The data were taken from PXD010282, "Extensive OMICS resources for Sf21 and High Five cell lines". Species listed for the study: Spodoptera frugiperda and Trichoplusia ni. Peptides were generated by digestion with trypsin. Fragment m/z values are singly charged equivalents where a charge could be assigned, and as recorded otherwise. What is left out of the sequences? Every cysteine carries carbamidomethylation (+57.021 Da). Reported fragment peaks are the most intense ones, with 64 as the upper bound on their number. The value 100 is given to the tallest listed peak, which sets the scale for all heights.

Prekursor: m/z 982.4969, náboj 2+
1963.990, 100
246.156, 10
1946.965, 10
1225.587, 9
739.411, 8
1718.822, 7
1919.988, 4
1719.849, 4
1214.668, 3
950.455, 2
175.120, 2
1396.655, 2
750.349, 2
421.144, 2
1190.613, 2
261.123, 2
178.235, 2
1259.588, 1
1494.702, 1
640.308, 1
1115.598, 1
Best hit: RVLTPGDYNVVPYEDAR
Reliability: fairly high
Chemical formula: C87H134N24O28
Theoretical neutral mass: 1962.9799 Da
Share of listed intensity explained: 82%
Bonds covered: 6 of 16
Protein: 70 kDa peptidyl-prolyl isomerase-like (LOC113504947, A0A7E5WRK4)
Residues: 18-34
Precursor neutral mass: 1962.979 Da
Ions assigned:
1963.990, 100 prec
246.156, 10 y(2)
1946.965, 10 unassigned
1225.587, 9 y(10)
739.411, 8 b(7)
1718.822, 7 b(15)
1919.988, 4 unassigned
1719.849, 4 unassigned
1214.668, 3 b(11)
950.455, 2 unassigned
175.120, 2 y(1)
1396.655, 2 unassigned
750.349, 2 y(6)
421.144, 2 unassigned
1190.613, 2 unassigned
261.123, 2 unassigned
178.235, 2 unassigned
1259.588, 1 unassigned
1494.702, 1 y(13)
640.308, 1 unassigned
1115.598, 1 b(10)